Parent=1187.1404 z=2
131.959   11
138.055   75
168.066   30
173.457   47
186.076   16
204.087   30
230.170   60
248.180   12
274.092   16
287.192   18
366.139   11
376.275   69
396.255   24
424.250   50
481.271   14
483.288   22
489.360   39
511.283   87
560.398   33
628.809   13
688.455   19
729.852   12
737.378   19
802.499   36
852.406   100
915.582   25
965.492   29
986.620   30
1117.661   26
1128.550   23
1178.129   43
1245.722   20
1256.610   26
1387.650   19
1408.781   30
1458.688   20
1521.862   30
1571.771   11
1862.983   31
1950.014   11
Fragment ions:
852.406: b6
511.283: b3
376.275: y1
230.170: whole tag
424.250: b2
1178.129: prec-H2O^2
489.360: y2
802.499: y5
560.398: y3
1862.983: y14
986.620: y7
1408.781: y10
1521.862: y11
965.492: b7
1117.661: y8
1256.610: b9
915.582: y6
396.255: a2
1128.550: b8
483.288: a3
1458.688: b11
1245.722: y9
737.378: b5
1387.650: b10
688.455: y4
287.192: b1
628.809: b9^2
729.852: b11^2
1950.014: y15
1571.771: b12
Ranking: {"(tmt)-GHSPEDIYQMALNQALK(tmt)": 0.99}
Chemical formula: C99[13C]8H171N25[15N]2O31S | Calculated mass: 2372.2564 Da | Mass error: +4.1 ppm | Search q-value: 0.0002 | Protein: L-amino-acid oxidase (IL4I1, Q96RQ9)

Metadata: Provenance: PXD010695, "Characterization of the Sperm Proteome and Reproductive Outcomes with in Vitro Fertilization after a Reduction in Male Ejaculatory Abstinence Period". Sampled organism(s): Homo sapiens. The enzyme used for digestion was trypsin. Acquisition details: instrument Orbitrap Fusion, fragmentation HCD.